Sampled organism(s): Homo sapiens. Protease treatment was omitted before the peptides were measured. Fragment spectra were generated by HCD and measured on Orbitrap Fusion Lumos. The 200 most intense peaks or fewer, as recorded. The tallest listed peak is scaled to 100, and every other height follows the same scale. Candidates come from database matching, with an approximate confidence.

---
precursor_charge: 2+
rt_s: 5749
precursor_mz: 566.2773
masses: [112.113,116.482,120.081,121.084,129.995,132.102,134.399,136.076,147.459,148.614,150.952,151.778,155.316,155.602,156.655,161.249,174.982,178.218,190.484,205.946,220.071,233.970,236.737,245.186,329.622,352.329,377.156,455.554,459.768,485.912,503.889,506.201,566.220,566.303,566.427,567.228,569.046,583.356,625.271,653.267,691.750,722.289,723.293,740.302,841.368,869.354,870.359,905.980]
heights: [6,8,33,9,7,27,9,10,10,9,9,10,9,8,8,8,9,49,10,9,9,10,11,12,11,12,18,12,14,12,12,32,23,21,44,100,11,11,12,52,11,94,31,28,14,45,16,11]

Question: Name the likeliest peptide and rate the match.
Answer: [Gln->pyro-Glu]-QHQEFSFLL [99%]

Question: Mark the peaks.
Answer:
120.081,immonium F
121.084,immonium F+i
132.102,y1
245.186,y2
377.156,b3
506.201,b4
625.271,a5
653.267,b5
722.289,b6-H2O
723.293,b6-H2O+i
740.302,b6
869.354,b7-H2O
870.359,b7-H2O+i

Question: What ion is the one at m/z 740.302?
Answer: mz=740.302; ion=b6; description=the first 6 residues (QHQEFS), charge 1+

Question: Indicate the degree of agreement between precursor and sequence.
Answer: The theoretical value, m/z 566.2771, yields a relative error of +0.3 ppm.

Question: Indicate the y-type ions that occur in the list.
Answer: y1 and y2.